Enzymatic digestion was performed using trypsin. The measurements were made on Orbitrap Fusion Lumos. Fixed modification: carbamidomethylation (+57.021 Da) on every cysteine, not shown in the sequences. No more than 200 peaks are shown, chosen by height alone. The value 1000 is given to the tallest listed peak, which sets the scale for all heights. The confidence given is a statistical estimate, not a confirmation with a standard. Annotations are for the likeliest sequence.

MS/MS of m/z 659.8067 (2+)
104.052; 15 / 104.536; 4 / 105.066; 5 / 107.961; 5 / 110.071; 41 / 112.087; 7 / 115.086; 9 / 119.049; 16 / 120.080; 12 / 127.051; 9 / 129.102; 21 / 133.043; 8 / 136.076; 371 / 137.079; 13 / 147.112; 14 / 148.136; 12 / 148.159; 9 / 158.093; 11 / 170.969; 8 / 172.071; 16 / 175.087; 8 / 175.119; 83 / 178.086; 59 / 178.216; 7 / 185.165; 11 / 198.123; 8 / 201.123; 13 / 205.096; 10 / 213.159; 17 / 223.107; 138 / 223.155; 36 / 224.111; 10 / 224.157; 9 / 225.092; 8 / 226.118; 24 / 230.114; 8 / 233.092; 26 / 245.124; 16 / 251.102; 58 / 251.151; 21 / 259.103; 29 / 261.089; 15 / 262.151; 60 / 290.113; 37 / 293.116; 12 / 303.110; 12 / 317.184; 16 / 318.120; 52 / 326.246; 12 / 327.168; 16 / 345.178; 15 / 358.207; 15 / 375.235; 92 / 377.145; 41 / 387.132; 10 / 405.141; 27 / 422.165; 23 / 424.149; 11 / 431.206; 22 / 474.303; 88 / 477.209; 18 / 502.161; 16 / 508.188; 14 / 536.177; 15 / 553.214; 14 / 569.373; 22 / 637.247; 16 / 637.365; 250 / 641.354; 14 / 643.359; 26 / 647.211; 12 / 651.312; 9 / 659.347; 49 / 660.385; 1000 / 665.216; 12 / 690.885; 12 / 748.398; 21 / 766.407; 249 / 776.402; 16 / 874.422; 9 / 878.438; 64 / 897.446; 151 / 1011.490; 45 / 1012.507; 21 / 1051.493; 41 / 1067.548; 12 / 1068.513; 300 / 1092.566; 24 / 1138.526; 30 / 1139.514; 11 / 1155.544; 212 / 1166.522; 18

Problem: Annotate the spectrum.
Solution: y1+ +R 175.119 | y2+ +S 262.151 | y3+ +I 375.235 | y4+ +V 474.303 | y5+ +Y 637.365 | y6+ +E 766.407 | y7+ +M 897.446 | y8+ +N 1011.490 | y9+ +G 1068.513 | y10+ +S 1155.544 | b2+ +YS 251.102 | b4+ +GN 422.165 | y1-NH3+ 158.093 | y2-NH3+ 245.124 | y3-NH3+ 358.207 | y6-H2O+ 748.398 | y9-NH3+ 1051.493 | y10-NH3+ 1138.526 | b2-H2O+ 233.092 | b3-H2O+ 290.113 | b4-NH3+ 405.141 | b5-NH3+ 536.177 | b6-NH3+ 665.216 | a2+ 223.107 | internal-GN 172.071 | internal-VI-CO 185.165 | internal-IS 201.123 | internal-VI 213.159 | internal-SGN 259.103 | internal-ME 261.089 | internal-GNM 303.110 | imm(M) 104.052 | imm(R-NH3) 112.087 | imm(Y) 136.076 | imm(Y) isotope 137.079 | a2+ isotope 224.111

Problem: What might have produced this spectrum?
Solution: YSGNMEYVISR
Estimated confidence: secure, 99%

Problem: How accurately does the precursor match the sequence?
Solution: Against the calculated m/z of 659.8084, the error is -2.6 ppm.